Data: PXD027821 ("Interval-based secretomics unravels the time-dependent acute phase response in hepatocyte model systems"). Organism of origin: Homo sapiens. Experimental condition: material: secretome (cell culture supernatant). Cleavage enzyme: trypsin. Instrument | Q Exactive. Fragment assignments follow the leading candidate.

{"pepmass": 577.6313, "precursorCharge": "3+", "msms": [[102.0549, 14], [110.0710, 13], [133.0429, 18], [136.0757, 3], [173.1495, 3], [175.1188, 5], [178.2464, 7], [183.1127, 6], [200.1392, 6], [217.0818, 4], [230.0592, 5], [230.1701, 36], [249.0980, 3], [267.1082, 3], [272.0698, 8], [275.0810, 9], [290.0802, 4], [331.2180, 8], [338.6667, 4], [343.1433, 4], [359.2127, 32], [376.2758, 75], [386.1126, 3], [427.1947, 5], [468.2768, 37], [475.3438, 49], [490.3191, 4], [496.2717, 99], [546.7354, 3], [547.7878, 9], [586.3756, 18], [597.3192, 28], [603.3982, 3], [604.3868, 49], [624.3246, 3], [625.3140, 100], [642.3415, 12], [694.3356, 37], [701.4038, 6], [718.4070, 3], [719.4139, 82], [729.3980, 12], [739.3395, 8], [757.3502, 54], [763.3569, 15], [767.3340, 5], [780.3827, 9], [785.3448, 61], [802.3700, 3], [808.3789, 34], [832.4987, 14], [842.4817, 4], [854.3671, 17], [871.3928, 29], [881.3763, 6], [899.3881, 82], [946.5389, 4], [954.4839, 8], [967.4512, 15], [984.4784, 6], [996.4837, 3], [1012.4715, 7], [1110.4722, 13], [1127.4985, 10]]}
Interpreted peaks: {"y1+ +K(+229.16)": 376.2758, "y2+ +V": 475.3438, "y3+ +E": 604.3868, "y4+ +D": 719.4139, "y5+ +I": 832.4987, "y6+ +N": 946.5389, "b1+ +(+229.16)-E": 359.2127, "b2+ +H": 496.2717, "b3+ +E": 625.3140, "b4+ +C(+57.02)": 785.3448, "b5+ +N": 899.3881, "b6+ +I": 1012.4715, "b7+ +D": 1127.4985, "y3-H2O+": 586.3756, "y4-H2O+": 701.4038, "b4-H2O+": 767.3340, "b5-H2O+": 881.3763, "b7-NH3+": 1110.4722, "a1+": 331.2180, "a2+": 468.2768, "a3+": 597.3192, "a4+": 757.3502, "a5+": 871.3928, "a6+": 984.4784, "int HE-H2O": 249.0980, "int HE": 267.1082, "int EC(+57.02)-H2O": 272.0698, "int C(+57.02)N": 275.0810, "int EC(+57.02)": 290.0802, "immonium E": 102.0549, "immonium H": 110.0710, "immonium C(cam)": 133.0429, "tag ion": 230.1701}
Candidate sequences:
  (+229.16)-EHEC(+57.02)NIDEVK(+229.16), very high, 99%
Molecular formula: C67[13C]8H121N17[15N]2O25S
Mass error: +0.6 ppm
Matched intensity: 79%
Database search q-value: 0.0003